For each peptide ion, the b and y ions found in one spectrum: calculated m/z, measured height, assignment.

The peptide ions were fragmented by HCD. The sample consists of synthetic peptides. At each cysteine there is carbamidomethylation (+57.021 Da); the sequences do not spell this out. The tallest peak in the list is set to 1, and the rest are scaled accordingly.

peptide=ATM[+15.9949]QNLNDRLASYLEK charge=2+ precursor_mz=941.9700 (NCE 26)
147.113	0.36 = y1
276.155	1.00 = y2
389.239	0.87 = y3
552.303	0.26 = y4
639.335	0.71 = y5
666.322	0.30 = b12^2+
675.313	0.25 = b6
747.854	0.30 = b13^2+
855.928	0.39 = y14^2+
904.383	0.27 = b8
979.557	0.93 = y8
1208.627	0.29 = y10
1607.785	0.25 = b14

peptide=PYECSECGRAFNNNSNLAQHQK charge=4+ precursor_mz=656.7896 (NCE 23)
147.113	0.16 = y1
261.123	0.37 = b2
275.171	0.11 = y2
390.166	0.13 = b3
412.230	0.16 = y3
419.730	0.10 = y7^2+
463.246	0.15 = y8^2+
520.268	0.09 = y9^2+
540.289	0.18 = y4
611.326	0.61 = y5
620.296	0.11 = y16^3+
634.311	0.12 = y11^2+
679.269	0.10 = b11^2+
692.321	0.18 = y18^3+
724.410	0.34 = y6
736.290	0.15 = b12^2+
745.664	0.36 = y19^3+
766.271	0.07 = b6
783.996	0.22 = b20^3+
788.678	1.00 = y20^3+
793.312	0.32 = b13^2+
821.414	0.08 = y14^2+
826.682	0.08 = b21^3+
838.453	0.24 = y7
843.033	0.53 = y21^3+
850.333	0.16 = b14^2+
893.849	0.07 = b15^2+
925.485	0.21 = y8
950.870	0.26 = b16^2+
1037.977	0.10 = y18^2+

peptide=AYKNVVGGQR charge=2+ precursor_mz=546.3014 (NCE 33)
175.119	0.15 = y1
363.203	0.08 = b3
417.220	0.39 = y4
429.251	0.28 = y8^2+
477.246	0.09 = b4
516.289	0.73 = y5
615.357	0.38 = y6
729.400	1.00 = y7
857.495	0.31 = y8

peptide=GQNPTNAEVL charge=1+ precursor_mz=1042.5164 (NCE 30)
132.102	0.03 = y1
186.087	0.62 = b2
300.130	0.43 = b3
397.183	0.11 = b4
498.231	0.50 = b5
683.311	0.57 = b7
743.393	1.00 = y7
812.353	0.53 = b8
857.436	0.18 = y8
911.422	0.38 = b9

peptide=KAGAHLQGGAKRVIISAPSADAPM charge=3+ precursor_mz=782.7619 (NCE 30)
150.058	0.01 = y1
247.111	1.00 = y2
318.148	0.04 = y3
465.257	0.02 = b5
578.341	0.03 = b6
688.297	0.01 = y7
694.418	0.02 = b14^2+
706.399	0.01 = b7
750.960	0.05 = b15^2+
763.421	0.01 = b8
794.476	0.02 = b16^2+
829.994	0.16 = b17^2+
878.521	0.01 = b18^2+
891.480	0.01 = b10
922.037	0.02 = b19^2+
957.555	0.04 = b20^2+
1015.069	0.27 = b21^2+
1050.587	0.66 = b22^2+

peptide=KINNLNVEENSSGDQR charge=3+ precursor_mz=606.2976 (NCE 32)
175.119	0.08 = y1
235.640	0.01 = b4^2+
238.117	0.01 = y4^2+
242.186	0.04 = b2
281.633	0.01 = y5^2+
292.182	0.05 = b5^2+
303.178	1.00 = y2
325.149	0.04 = y6^2+
349.203	0.11 = b6^2+
356.229	0.05 = b3
382.170	0.01 = y7^2+
398.737	0.07 = b7^2+
418.204	0.06 = y3
463.259	0.02 = b8^2+
470.272	0.17 = b4
475.226	0.40 = y4
527.780	0.01 = b9^2+
562.258	0.59 = y5
583.356	0.21 = b5
584.801	0.01 = b10^2+
628.318	0.04 = b11^2+
649.290	0.44 = y6
674.310	0.01 = y12^2+
697.399	0.42 = b6
763.333	0.41 = y7
796.468	0.32 = b7
892.375	0.28 = y8
925.510	0.17 = b8
1021.418	0.13 = y9
1054.553	0.09 = b9
1120.487	0.01 = y10
1168.596	0.02 = b10
1234.529	0.01 = y11

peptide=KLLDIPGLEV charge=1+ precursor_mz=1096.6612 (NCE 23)
470.297	0.09 = b4
514.287	0.55 = y5
583.381	1.00 = b5
627.371	0.23 = y6
850.540	0.31 = b8
979.582	0.33 = b9

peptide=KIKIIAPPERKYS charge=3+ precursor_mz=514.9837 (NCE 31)
106.050	0.03 = y1
242.186	0.10 = b2
269.113	0.02 = y2
277.158	0.02 = y4^2+
298.728	0.01 = b5^2+
334.247	0.03 = b6^2+
370.281	0.03 = b3
382.773	0.10 = b7^2+
390.206	0.08 = y6^2+
397.208	0.01 = y3
431.300	0.01 = b8^2+
438.732	1.00 = y7^2+
474.251	0.11 = y8^2+
483.365	0.05 = b4
530.793	0.08 = y9^2+
553.309	0.02 = y4
587.335	0.08 = y10^2+
596.449	0.04 = b5
637.919	0.02 = b11^2+
651.382	0.24 = y11^2+
667.487	0.25 = b6
682.352	0.05 = y5
707.924	0.10 = y12^2+
719.451	0.01 = b12^2+
779.405	0.53 = y6
876.457	0.43 = y7
947.495	0.11 = y8
990.635	0.01 = b9
1060.579	0.06 = y9
1173.663	0.02 = y10

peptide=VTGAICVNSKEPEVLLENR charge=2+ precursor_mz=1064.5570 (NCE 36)
175.119	0.08 = y1
201.123	0.06 = b2
258.145	0.14 = b3
289.162	0.21 = y2
329.182	0.30 = b4
418.204	0.07 = y3
442.266	0.07 = b5
531.289	0.12 = y4
602.297	0.07 = b6
644.373	0.12 = y5
657.357	0.01 = y11^2+
701.365	0.01 = b7
743.441	0.15 = y6
815.408	0.01 = b8
843.928	0.07 = y14^2+
872.484	0.04 = y7
900.470	0.03 = y15^2+
902.440	0.01 = b9
964.499	0.05 = y17^2+
969.536	1.00 = y8
1015.023	0.02 = y18^2+
1098.579	0.34 = y9
1159.578	0.05 = b11
1226.674	0.19 = y10
1313.706	0.29 = y11
1427.749	0.42 = y12
1526.817	0.15 = y13
1686.848	0.16 = y14

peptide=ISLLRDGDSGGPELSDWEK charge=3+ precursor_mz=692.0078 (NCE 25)
147.113	0.08 = y1
201.123	0.25 = b2
276.155	0.04 = y2
314.207	0.03 = b3
389.193	0.02 = y6^2+
435.738	0.02 = b8^2+
462.235	0.08 = y3
479.254	0.02 = b9^2+
502.240	1.00 = y8^2+
507.764	0.03 = b10^2+
530.751	0.20 = y9^2+
536.275	0.09 = b11^2+
559.262	0.03 = y10^2+
577.262	0.07 = y4
583.393	0.04 = b5
584.801	0.03 = b12^2+
602.778	0.03 = y11^2+
649.323	0.25 = b13^2+
664.294	0.36 = y5
705.865	0.05 = b14^2+
777.378	0.27 = y6
806.894	0.03 = b16^2+
824.366	0.08 = y15^2+
870.468	0.10 = b8
880.908	0.17 = y16^2+
906.420	0.12 = y7
937.450	0.42 = y17^2+
957.500	0.09 = b9
980.966	0.56 = y18^2+
1003.473	0.20 = y8
1014.521	0.17 = b10
1060.495	0.06 = y9
1071.543	0.39 = b11
1117.516	0.05 = y10

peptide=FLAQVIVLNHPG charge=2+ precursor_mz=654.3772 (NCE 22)
173.092	0.12 = y2
261.160	0.42 = b2
310.151	0.10 = y3
332.197	0.18 = b3
424.194	0.23 = y4
460.255	0.25 = b4
488.782	0.09 = y9^2+
524.301	0.24 = y10^2+
537.278	0.44 = y5
559.324	0.45 = b5
568.335	0.04 = b10^2+
580.843	0.03 = y11^2+
636.346	0.55 = y6
672.408	0.23 = b6
749.430	1.00 = y7
771.476	0.21 = b7
848.499	0.49 = y8
884.560	0.09 = b8
976.557	0.23 = y9
998.603	0.05 = b9
1047.595	0.54 = y10
1135.662	0.09 = b10
1160.679	0.01 = y11

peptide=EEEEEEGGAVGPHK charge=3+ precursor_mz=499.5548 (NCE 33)
147.113	0.15 = y1
219.627	0.05 = y4^2+
259.092	0.52 = b2
269.161	0.10 = y5^2+
284.172	0.14 = y2
304.679	0.06 = y6^2+
333.190	0.11 = y7^2+
361.701	0.41 = y8^2+
381.224	0.18 = y3
388.135	0.13 = b3
426.222	0.16 = y9^2+
438.246	1.00 = y4
490.743	0.14 = y10^2+
517.178	0.04 = b4
537.314	0.44 = y5
608.352	0.17 = y6
619.786	0.09 = y12^2+
646.220	0.04 = b5
665.373	0.19 = y7
722.394	0.55 = y8
851.437	0.20 = y9
889.306	0.02 = b8
960.343	0.02 = b9
980.480	0.08 = y10
1109.522	0.01 = y11

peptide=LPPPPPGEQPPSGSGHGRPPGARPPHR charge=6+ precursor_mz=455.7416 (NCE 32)
175.119	0.21 = y1
211.144	0.07 = b2
308.197	0.09 = b3
405.250	0.21 = b4
445.582	0.03 = y12^3+
464.589	0.04 = y13^3+
492.778	0.06 = y9^2+
493.599	0.02 = y14^3+
502.302	0.14 = b5
506.283	0.05 = y4
512.607	0.15 = y15^3+
541.617	0.45 = y16^3+
573.968	1.00 = y17^3+
606.319	0.28 = y18^3+
656.377	0.08 = b7
785.419	0.04 = b8
860.449	0.03 = y17^2+

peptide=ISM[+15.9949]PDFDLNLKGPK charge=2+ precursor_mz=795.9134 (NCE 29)
147.113	0.03 = y1
201.123	0.06 = b2
244.166	0.06 = y2
301.187	0.20 = y3
348.159	0.08 = b3
429.282	0.08 = y4
516.298	0.01 = y9^2+
542.366	0.04 = y5
560.238	0.01 = b5
573.811	0.02 = y10^2+
622.338	0.43 = y11^2+
656.409	0.08 = y6
695.855	0.24 = y12^2+
739.371	0.12 = y13^2+
769.493	0.10 = y7
884.520	0.12 = y8
1031.588	0.13 = y9
1146.615	0.07 = y10
1243.668	1.00 = y11